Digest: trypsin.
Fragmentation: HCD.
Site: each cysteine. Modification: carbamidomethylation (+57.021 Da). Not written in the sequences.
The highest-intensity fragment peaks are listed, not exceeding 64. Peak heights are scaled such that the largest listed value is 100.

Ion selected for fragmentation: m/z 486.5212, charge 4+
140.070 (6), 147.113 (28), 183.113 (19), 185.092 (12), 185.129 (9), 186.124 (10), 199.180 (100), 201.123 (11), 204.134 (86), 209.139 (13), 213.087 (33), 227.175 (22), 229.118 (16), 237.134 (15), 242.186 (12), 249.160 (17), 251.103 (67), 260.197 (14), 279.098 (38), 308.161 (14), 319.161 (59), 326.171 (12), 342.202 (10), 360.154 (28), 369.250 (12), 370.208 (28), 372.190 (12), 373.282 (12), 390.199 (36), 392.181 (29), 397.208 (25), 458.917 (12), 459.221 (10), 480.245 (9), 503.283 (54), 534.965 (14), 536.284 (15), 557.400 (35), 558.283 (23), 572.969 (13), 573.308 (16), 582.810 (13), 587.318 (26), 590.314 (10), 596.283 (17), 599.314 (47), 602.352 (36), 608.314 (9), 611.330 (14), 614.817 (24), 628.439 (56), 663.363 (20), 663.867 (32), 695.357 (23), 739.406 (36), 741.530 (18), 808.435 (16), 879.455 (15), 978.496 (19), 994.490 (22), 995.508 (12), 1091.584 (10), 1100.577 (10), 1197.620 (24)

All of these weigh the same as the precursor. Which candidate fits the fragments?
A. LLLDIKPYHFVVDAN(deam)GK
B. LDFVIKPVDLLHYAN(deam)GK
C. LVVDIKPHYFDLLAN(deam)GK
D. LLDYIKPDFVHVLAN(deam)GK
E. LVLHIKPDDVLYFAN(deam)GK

Option D: LLDYIKPDFVHVLAN(deam)GK. The b and y ion matches total 6 for A, 5 for B, 5 for C, 15 for D and 4 for E.

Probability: 0.99
Fragment assignments: a2 at 199.180 | y2 at 204.134 | int. DY-CO at 251.103 | y3 at 319.161 | y5 at 503.283 | y11^2 at 599.314 | int. DY at 279.098 | y4 at 390.199 | y7 at 739.406 | y6 at 602.352 | int. PD at 213.087 | y12^2 M+1 at 663.867 | int. LDY at 392.181 | int. PDF at 360.154 | y1 at 147.113 | y7^2 at 370.208 | y11 at 1197.620 | b2 at 227.175 | y12^2 at 663.363 | int. PDFVH at 596.283 | int. LD at 229.118 | y15^3 M+1 at 573.308 | int. VH at 237.134 | y15^3 at 572.969 | int. VH-CO at 209.139 | y4-H2O at 372.190 | int. IK at 242.186 | int. PD-CO at 185.092 | int. LD-CO at 201.123 | int. PDFV at 459.221 | y11-H2O^2 at 590.314 | y10 at 1100.577 | y2-H2O at 186.124 | b3 at 342.202 | int. LA at 185.129